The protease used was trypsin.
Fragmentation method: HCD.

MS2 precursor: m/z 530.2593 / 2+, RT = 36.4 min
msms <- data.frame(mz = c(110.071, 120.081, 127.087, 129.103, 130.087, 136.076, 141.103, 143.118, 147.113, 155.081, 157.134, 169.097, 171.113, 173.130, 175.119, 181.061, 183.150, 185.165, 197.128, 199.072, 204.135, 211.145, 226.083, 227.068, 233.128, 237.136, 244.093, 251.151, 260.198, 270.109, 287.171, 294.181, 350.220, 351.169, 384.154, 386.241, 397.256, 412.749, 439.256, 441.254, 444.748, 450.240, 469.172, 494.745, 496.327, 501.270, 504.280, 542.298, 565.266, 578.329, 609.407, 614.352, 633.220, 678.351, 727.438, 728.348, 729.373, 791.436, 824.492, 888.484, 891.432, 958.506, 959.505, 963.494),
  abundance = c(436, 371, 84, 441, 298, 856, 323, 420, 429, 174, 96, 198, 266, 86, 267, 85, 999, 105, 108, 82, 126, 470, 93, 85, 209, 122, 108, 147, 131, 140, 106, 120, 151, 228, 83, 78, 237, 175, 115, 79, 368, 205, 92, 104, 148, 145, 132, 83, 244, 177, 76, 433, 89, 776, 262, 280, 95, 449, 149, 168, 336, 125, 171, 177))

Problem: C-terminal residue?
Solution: K, lysine.

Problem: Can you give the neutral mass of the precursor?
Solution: Evaluating 2 × (m/z − 1.00728) gives 1058.504 Da.

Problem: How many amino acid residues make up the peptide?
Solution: Residues: 9.

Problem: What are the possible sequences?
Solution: APYGETFFK [0.99]

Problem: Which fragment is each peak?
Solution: imm Y (136.08); y1-H2O (129.10); y1 (147.11); imm F (120.08); y7 (891.43); a2 (141.10); y1-NH3 (130.09); b2 (169.10); y2 (294.18); y8++ (494.75); y4 (542.30); y3 (441.25)

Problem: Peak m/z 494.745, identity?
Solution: The peak at m/z 494.745 is assigned to y8++, which represents the last 8 residues (PYGETFFK), charge 2+.